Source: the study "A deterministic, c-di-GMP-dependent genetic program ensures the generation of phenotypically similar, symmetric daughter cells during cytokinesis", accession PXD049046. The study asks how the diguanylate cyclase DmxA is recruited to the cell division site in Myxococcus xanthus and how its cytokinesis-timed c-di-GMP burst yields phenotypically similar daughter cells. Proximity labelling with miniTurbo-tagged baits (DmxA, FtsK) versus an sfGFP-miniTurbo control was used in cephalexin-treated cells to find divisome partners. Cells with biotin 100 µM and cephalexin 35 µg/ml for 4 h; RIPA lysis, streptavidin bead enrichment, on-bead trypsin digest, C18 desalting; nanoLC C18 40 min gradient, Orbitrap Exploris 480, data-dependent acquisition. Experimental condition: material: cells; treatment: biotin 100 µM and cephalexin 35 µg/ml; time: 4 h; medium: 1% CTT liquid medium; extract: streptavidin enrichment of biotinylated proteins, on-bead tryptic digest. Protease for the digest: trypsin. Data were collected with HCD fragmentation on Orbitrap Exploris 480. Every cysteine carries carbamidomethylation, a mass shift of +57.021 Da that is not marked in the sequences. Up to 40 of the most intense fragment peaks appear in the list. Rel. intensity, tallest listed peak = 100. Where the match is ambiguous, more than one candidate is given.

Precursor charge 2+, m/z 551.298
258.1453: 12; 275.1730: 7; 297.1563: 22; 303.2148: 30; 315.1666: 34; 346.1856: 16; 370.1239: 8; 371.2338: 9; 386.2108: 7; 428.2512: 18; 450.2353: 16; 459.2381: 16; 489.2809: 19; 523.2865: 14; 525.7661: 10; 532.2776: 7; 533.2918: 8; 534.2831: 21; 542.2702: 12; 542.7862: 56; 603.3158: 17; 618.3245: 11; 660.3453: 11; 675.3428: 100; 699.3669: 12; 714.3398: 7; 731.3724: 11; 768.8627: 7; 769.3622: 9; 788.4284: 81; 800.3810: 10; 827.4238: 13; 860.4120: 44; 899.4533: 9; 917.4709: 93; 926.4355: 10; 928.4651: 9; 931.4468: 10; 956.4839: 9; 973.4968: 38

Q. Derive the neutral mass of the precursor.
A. 1100.581 Da, i.e. (m/z − 1.00728) × 2.

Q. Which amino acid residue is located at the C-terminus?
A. Lysine, symbol K.

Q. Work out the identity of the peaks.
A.
- 275.17: y2
- 532.28: y4
- 603.32: y5
- 731.37: y6
- 860.41: y7
- 973.50: y8
- 371.23: b3
- 699.37: b6
- 827.42: b7
- 258.15: y2-NH3
- 386.21: y3-NH3
- 714.34: y6-NH3
- 956.48: y8-NH3
- 542.79: precursor-NH3++

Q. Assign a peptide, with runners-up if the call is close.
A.
  KLEQAEQQK (99%)

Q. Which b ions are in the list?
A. b3, b6 and b7.

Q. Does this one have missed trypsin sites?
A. Missed cleavage count: 1; located after K1.